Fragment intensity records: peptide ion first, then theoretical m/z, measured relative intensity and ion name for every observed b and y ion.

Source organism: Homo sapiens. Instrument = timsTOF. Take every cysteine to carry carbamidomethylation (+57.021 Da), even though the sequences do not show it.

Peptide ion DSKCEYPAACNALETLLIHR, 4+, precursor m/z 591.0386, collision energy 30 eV
312.178 51 y2
331.161 58 b3
425.262 49 y3
491.192 44 b4
497.806 48 y8^2+
538.346 37 y4
620.234 92 b5
651.430 52 y5
670.361 82 y11^2+
705.880 44 y12^2+
741.398 33 y13^2+
752.478 43 y6
783.298 73 b6
789.925 100 y14^2+
871.456 37 y15^2+
881.520 41 y7
951.388 21 b8
994.604 40 y8
1065.641 33 y9
1410.752 21 y12

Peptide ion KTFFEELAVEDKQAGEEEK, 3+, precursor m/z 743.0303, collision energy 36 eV
327.168 79 b5^2+
377.218 25 b3
405.198 73 y3
483.750 100 b8^2+
517.243 63 y9^2+
524.287 37 b4
533.284 93 b9^2+
581.765 84 y10^2+
591.262 72 y5
631.299 76 y11^2+
653.329 36 b5
662.299 48 y6
723.360 50 y13^2+
782.372 43 b6
783.396 50 b13^2+
790.358 71 y7
818.914 50 b14^2+
852.402 82 y15^2+
895.456 72 b7
911.947 78 b16^2+
925.936 45 y16^2+
966.493 83 b8
999.471 59 y17^2+
1033.480 62 y9
1040.989 53 b18^2+
1049.994 72 y18^2+
1065.562 12 b9
1162.522 45 y10
1194.604 54 b10
1332.628 31 y12

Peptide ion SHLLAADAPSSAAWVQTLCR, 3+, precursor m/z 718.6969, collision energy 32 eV
338.182 50 b3
388.708 68 y6^2+
549.281 37 y4
552.785 100 y9^2+
561.283 67 b12^2+
677.340 71 y5
689.841 52 b14^2+
708.367 76 b7
739.375 57 b15^2+
776.408 52 y6
779.405 30 b8
876.457 58 b9
962.488 33 y7
1033.525 20 y8
1192.596 72 b13

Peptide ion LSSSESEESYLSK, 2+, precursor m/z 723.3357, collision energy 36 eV
234.145 100 y2
510.292 16 y4
591.262 6 b6
597.324 47 y5
720.305 34 b7
726.367 24 y6
855.409 32 y7
942.441 33 y8
1071.484 19 y9
1245.548 24 y11
1332.580 14 y12

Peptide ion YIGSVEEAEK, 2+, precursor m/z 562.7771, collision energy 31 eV
277.155 4 b2
334.176 24 b3
347.193 24 y3
421.208 6 b4
476.235 20 y4
520.277 20 b5
605.278 18 y5
704.346 20 y6
791.378 19 y7
848.400 100 y8
849.399 76 b8
961.484 10 y9

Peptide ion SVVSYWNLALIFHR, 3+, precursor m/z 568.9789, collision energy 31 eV
312.178 70 y2
459.246 78 y3
492.293 46 y8^2+
572.330 43 y4
585.333 71 y9^2+
666.864 62 y10^2+
685.414 100 y5
710.380 87 y11^2+
756.452 60 y6
869.536 67 y7
949.478 58 b8
983.578 29 y8
1169.658 70 y9